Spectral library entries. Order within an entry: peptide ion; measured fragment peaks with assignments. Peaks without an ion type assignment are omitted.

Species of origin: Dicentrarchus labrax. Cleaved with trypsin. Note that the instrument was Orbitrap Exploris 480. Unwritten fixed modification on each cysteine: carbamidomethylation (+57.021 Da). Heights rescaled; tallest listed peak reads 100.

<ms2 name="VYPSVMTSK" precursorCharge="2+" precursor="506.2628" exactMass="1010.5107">
<mz_values>129.102 130.086 136.076 147.113 235.144 263.139 366.192 375.196 415.201 456.729 652.334 731.375 749.386</mz_values>
<intensity_values>32 11 100 14 80 12 3 95 9 3 25 3 65</intensity_values>
<label>"y1-H2O" "y1-NH3" "imm Y" "y1" "a2" "b2" "y7-H2O²⁺" "y7²⁺" "int PSVM" "y8²⁺" "y6" "y7-H2O" "y7"</label>
</ms2>
Posterior probability: 95%

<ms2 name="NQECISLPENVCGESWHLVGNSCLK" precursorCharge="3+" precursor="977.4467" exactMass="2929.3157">
<mz_values>129.102 133.043 147.113 159.092 226.082 227.104 243.109 246.127 274.124 290.083 341.146 355.125 372.151 420.226 440.217 515.157 532.180 600.245 678.325 714.297 777.393 890.479 930.436 1027.534 1034.475 1034.960 1043.483 1100.024 1143.546 1280.094 1300.634 1344.628 1408.638 1486.719 1646.744 2085.956 2086.957</mz_values>
<intensity_values>9 7 5 7 17 6 39 6 6 7 12 7 22 5 10 6 14 6 29 6 16 13 8 13 5 12 100 15 23 6 9 6 8 11 18 7 10</intensity_values>
<label>"y1-H2O" "imm C(cam)" "y1" "imm W" "b2-NH3" "int PE" "b2" "int CI-CO" "int CI" "int EC" "int PEN" "b3-NH3" "b3" "y3" "int PENV" "b4-NH3" "b4" "int PENVC" "y6" "b6-H2O" "y7" "y8" "y16²⁺" "y9" "y18-H2O²⁺" "y18-NH3²⁺" "y18²⁺" "y19²⁺" "y20²⁺" "y22²⁺" "y11" "y23²⁺" "y24²⁺" "y13" "y14" "y18" "y18 13C"</label>
</ms2>
Posterior probability: 99%

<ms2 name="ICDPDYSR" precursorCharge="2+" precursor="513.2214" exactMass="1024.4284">
<mz_values>133.043 175.119 213.088 246.127 248.070 262.151 274.122 276.065 319.150 328.114 376.151 389.148 408.188 425.213 456.677 463.181 523.216 540.244 619.286 620.264 637.294 734.310 735.301 752.320 895.325 912.352</mz_values>
<intensity_values>5 5 1 7 2 1 9 14 6 1 1 4 1 20 2 1 1 4 1 3 100 1 2 26 2 29</intensity_values>
<label>"imm C(cam)" "y1" "int DP" "a2" "int CD-CO" "y2" "b2" "int CD" "y5²⁺" "int DPD" "int PDY" "b3" "y3-NH3" "y3" "y7²⁺" "int PDYS" "y4-NH3" "y4" "y5-H2O" "y5-NH3" "y5" "y6-H2O" "y6-NH3" "y6" "y7-NH3" "y7"</label>
</ms2>
Posterior probability: 99%

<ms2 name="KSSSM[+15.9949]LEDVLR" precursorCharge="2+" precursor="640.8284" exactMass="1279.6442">
<mz_values>175.119 198.123 216.134 387.271 608.831 744.429 978.492 1001.524 1065.525 1088.557 1134.543 1135.529 1152.555</mz_values>
<intensity_values>59 14 14 25 100 25 12 31 30 63 22 16 89</intensity_values>
<label>"y1" "b2-H2O" "b2" "y3" "p-CH4SO²⁺" "y6" "y8" "y9-CH4SO" "y9" "y10-CH4SO" "y10-H2O" "y10-NH3" "y10"</label>
</ms2>
Posterior probability: 99%

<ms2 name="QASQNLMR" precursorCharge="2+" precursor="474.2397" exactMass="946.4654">
<mz_values>158.093 172.108 175.119 182.092 183.077 198.088 200.103 216.098 228.134 269.125 270.108 287.134 289.134 306.159 330.141 366.180 397.183 402.217 419.243 465.235 511.228 512.211 516.259 533.287 624.305 644.319 661.345 731.354 748.377 755.350 819.413</mz_values>
<intensity_values>6 19 43 22 13 5 10 12 3 11 7 7 5 24 4 7 3 2 18 100 2 6 8 47 7 18 16 7 70 3 18</intensity_values>
<label>"y1-NH3" "a2" "y1" "b2-H2O" "b2-NH3" "int SQ-H2O" "b2" "int SQ" "int NL" "b3-H2O" "b3-NH3" "b3" "y2-NH3" "y2" "int SQN" "y6-NH3²⁺" "b4-H2O" "y3-NH3" "y3" "p-H2O²⁺" "b5-H2O" "b5-NH3" "y4-NH3" "y4" "b6-H2O" "y5-NH3" "y5" "y6-NH3" "y6" "b7-H2O" "y7"</label>
</ms2>
Posterior probability: 99%

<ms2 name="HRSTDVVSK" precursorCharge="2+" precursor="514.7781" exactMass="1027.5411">
<mz_values>129.103 130.087 147.113 216.135 234.146 276.157 299.142 333.213 348.676 398.211 432.285 597.276 696.345 795.412 864.440 865.427 882.448</mz_values>
<intensity_values>94 36 75 27 100 27 37 13 33 15 16 66 83 82 14 10 17</intensity_values>
<label>"y1-H2O" "y1-NH3" "y1" "y2-H2O" "y2" "b2-H2O" "b5²⁺" "y3" "b6²⁺" "b7²⁺" "y4" "b5" "b6" "b7" "b8-H2O" "b8-NH3" "b8"</label>
</ms2>
Posterior probability: 99%